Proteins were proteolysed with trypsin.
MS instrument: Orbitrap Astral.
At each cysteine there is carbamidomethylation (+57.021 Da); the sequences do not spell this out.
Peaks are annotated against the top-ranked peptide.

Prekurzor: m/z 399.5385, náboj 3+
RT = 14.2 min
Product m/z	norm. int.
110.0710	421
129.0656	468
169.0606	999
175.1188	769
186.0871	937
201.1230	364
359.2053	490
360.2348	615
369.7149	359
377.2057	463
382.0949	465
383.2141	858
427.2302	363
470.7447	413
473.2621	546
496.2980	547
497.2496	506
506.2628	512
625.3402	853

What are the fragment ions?
y1	175.1188
y3	383.2141
y4	496.2980
y5	625.3402
y6^2	369.7149
y7^2	427.2302
y8^2	470.7447
y9^2	506.2628
b2	186.0871
b2-NH3	169.0606
imm H	110.0710

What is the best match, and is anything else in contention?
1. GQASDIEIHAR (prob. 99%)

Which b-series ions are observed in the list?
b2.

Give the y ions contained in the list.
y1, y3, y4, y5, y6, y7, y8 and y9.